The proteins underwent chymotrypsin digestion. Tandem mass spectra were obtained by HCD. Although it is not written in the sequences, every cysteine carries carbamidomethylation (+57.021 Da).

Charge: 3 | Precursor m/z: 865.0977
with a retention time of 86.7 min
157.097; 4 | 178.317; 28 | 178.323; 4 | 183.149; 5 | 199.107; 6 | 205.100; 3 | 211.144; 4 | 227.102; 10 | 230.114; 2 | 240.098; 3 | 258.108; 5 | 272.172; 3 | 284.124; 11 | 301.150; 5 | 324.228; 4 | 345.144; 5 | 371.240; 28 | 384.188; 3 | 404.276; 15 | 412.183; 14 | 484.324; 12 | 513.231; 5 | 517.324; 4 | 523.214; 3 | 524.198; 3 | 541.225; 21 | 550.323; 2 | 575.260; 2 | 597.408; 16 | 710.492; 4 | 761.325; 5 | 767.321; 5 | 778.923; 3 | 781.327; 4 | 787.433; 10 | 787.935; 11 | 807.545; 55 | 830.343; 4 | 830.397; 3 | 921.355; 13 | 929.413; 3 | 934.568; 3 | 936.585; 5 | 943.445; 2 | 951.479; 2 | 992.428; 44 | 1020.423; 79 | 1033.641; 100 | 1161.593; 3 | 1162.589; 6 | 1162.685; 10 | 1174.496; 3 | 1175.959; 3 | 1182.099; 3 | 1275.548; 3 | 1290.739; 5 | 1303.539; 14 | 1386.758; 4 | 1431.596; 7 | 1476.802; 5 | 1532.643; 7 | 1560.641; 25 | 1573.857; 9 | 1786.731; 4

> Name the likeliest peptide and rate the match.
TMADRGECVPGEQEPEPILIPRV (confidence 99%)

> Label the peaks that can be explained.
371.240,y3 +PRV
484.324,y4 +I
597.408,y5 +L
710.492,y6 +I
807.545,y7 +P
404.276,y7^2
936.585,y8 +E
1033.641,y9 +P
517.324,y9^2
1162.685,y10 +E
1290.739,y11 +Q
1476.802,y13 +GE
1573.857,y14 +P
787.433,y14^2
575.260,b5
761.325,b7 +GE
921.355,b8 +C
1020.423,b9 +V
1174.496,b11 +PG
1303.539,b12 +E
1431.596,b13 +Q
1560.641,b14 +E
1786.731,b16 +PE
778.923,y14-17^2
205.100,a2
992.428,a9
1275.548,a12
1532.643,a14
183.149,int PI-28
199.107,int EP-28
211.144,int PI
227.102,int EP
230.114,int EQ-28
240.098,int EQ-18
258.108,int EQ
284.124,int PGE
324.228,int PIL
412.183,int PGEQ
541.225,int PGEQE
550.323,int PEPIL
787.935,y14^2 iso1

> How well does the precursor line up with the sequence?
The calculated value is m/z 865.0965, and the resulting error is +1.4 ppm.

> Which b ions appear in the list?
b5, b7, b8, b9, b11, b12, b13, b14 and b16.

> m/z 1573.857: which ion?
The ion y14 gives the peak at m/z 1573.857; it corresponds to the last 14 residues (PGEQEPEPILIPRV), charge 1+.

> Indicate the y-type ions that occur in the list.
y3, y4, y5, y6, y7, y8, y9, y10, y11, y13 and y14.